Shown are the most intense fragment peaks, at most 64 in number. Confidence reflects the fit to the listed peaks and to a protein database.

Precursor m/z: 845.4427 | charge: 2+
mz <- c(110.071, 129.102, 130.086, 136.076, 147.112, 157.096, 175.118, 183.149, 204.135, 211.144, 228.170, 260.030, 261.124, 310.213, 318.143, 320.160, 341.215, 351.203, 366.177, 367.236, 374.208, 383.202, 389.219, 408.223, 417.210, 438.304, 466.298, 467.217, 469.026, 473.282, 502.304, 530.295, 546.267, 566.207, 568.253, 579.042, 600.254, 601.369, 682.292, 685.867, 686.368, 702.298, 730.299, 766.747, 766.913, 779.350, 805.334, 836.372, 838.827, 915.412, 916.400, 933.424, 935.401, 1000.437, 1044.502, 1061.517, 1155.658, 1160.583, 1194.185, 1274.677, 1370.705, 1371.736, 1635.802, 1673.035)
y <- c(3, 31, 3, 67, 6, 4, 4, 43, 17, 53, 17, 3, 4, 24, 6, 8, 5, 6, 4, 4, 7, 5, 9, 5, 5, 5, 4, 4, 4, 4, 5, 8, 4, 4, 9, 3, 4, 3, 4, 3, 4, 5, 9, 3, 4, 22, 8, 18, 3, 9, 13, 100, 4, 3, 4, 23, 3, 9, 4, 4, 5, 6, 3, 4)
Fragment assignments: 147.112 y1 +K, 204.135 y2 +G, 351.203 y3 +F, 408.223 y4 +G, 568.253 y5 +C[Carbamidomethyl], 682.292 y6 +N, 779.350 y7 +P, 836.372 y8 +G, 933.424 y9 +P, 467.217 y9(2+), 1061.517 y10 +K, 1160.583 y11 +V, 1370.705 y13 +PI, 685.867 y13(2+), 157.096 b2 +VG, 320.160 b3 +Y, 417.210 b4 +P, 530.295 b5 +I, 130.086 y1-NH3, 916.400 y9-NH3, 1044.502 y10-NH3, 129.102 a2, 389.219 a4, 502.304 a5, 183.149 int PI-CO, 211.144 int PI, 228.170 int VK, 261.124 int YP, 310.213 int PIV, 318.143 int GYP, 366.177 int PGPN, 374.208 int YPI, 438.304 int PIVK, 136.076 imm(Y), 686.368 y13(2+)+i
Suggested sequence: VGYPIVKPGPNC[Carbamidomethyl]GFGK
ID confidence: confident
Runners-up: none in contention
Modifications: carbamidomethylation on C12; Monoisotopic mass: 1688.8708 Da; Error: -0.0 ppm; Intensity explained: 81%; Bonds covered: 14 of 15; Observed mass: 1688.871 Da

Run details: Conditions of this sample: run type: standard. MS2 fragmentation method: HCD. Source: synthetic peptides.